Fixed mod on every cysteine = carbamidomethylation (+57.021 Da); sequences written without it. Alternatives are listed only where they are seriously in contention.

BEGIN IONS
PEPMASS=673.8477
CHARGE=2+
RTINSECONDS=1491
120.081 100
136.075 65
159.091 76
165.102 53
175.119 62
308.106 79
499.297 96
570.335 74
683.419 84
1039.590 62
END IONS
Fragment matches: immonium F (120.081); y1 (175.119); b2 (308.106); y4 (499.297); y5 (570.335); y6 (683.419); y9 (1039.590)
Match: FCEQVLAPLNR
How sure: 85%
Other candidates: FCEQVIAPLNR - 15%
I/L variants: identical fragment masses.
Mods: only the fixed ones
Matched intensity: 74%
Bonds covered: 5 of 10
Measured neutral mass: 1345.681 Da
Residues whose order the peaks leave open: F1-C2, E3-V5, P8-N10

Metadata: The sample: material: biological traces on historical clothing; extract: SDS-PAGE single band, trypsin digest. Protein cleavage by trypsin. The experiment used Orbitrap Astral as its mass spectrometer.